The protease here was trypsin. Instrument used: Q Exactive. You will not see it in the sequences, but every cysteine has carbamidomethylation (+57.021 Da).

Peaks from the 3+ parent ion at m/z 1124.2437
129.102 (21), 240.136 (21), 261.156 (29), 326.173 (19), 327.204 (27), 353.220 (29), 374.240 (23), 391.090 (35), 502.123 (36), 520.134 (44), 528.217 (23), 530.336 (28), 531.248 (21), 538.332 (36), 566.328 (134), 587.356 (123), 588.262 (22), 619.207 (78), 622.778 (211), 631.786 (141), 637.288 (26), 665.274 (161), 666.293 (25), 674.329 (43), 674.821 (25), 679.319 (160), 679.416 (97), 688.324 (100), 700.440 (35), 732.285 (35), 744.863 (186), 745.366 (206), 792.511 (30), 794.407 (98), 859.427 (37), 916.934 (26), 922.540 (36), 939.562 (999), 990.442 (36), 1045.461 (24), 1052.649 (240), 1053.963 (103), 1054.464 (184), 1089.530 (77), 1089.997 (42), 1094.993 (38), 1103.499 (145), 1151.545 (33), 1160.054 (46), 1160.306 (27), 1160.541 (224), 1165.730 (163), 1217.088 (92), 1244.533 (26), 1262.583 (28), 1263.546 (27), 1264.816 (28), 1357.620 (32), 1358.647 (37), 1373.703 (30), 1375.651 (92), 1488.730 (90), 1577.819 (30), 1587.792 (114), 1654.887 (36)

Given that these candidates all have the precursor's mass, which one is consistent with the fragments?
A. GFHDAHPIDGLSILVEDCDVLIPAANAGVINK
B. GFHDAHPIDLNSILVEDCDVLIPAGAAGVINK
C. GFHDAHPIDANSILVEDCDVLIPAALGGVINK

C fits best. How many b and y ions match? 7 for A, 6 for B and 25 for C.

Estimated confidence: firm
Matched peaks:
m/z 261.156: y2
m/z 374.240: y3
m/z 530.336: y5
m/z 587.356: y6
m/z 700.440: y7
m/z 939.562: y10
m/z 1052.649: y11
m/z 1165.730: y12
m/z 1264.816: y13
m/z 1654.887: y16
m/z 528.217: b5
m/z 665.274: b6
m/z 990.442: b9
m/z 531.248: b10(2+)
m/z 588.262: b11(2+)
m/z 631.786: b12(2+)
m/z 1375.651: b13
m/z 688.324: b13(2+)
m/z 1488.730: b14
m/z 744.863: b14(2+)
m/z 1587.792: b15
m/z 794.407: b15(2+)
m/z 1053.963: b19(2+)
m/z 1103.499: b20(2+)
m/z 1160.054: b21(2+)
m/z 129.102: y1-18
m/z 922.540: y10-17
m/z 1244.533: b12-18
m/z 622.778: b12-18(2+)
m/z 1357.620: b13-18
m/z 679.319: b13-18(2+)
m/z 1045.461: b19-17(2+)
m/z 1094.993: b20-17(2+)
m/z 1151.545: b21-17(2+)
m/z 637.288: a6
m/z 240.136: internal PAA
m/z 326.173: internal PID
m/z 327.204: internal VIN
m/z 353.220: internal IPAA
m/z 391.090: internal DCD
m/z 520.134: internal EDCD
m/z 745.366: b14(2+) 13C
m/z 1054.464: b19(2+) 13C